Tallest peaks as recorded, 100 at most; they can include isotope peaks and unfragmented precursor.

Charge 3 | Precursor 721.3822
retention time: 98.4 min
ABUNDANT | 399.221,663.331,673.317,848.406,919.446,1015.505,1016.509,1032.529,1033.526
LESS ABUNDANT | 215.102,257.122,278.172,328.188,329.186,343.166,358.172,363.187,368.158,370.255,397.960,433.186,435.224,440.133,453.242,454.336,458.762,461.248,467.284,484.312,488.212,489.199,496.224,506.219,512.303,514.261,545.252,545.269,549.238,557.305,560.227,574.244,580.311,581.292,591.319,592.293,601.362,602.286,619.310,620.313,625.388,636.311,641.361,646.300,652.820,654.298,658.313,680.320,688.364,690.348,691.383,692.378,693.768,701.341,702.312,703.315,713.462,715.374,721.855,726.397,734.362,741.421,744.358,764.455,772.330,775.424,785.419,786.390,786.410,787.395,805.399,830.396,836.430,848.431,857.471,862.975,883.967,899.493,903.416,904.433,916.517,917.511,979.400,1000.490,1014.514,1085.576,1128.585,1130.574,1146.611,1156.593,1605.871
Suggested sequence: DVLALLDNYLIANATQAESK (very strong)
Formula: C95H156N24O33; Theoretical neutral mass: 2161.1267 Da; Precursor mass error: -0.9 ppm; Explained intensity: 47%; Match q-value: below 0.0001; Residues whose order the peaks leave open: D1-V2, D7-L10, T15-A17, E18-K20
Marked peaks:
b2 215.102
int(ANA) 257.122
b3 328.188
int(ANAT) 358.172
y3 363.187
b4 399.221
a5 484.312
int(LDNY) 506.219
b5 512.303
y5-NH3 545.252
b6 625.388
y6-NH3 646.300
y6 663.331
parent-H2O+++ 715.374
y7 734.362
y8-H2O 830.396
y8 848.406
y9 919.446
b9-NH3 1000.490
y10-H2O 1014.514
y10-NH3 1015.505
y10-NH3 isotope 1016.509
y10 1032.529
y10 isotope 1033.526
y11-NH3 1128.585

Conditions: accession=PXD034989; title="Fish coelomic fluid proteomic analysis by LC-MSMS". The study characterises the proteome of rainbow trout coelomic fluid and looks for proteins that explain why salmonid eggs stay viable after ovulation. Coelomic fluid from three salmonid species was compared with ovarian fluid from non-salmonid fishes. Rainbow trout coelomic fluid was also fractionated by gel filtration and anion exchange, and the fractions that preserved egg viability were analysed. The sample was digested using trypsin. The mass spectrometer was timsTOF Pro.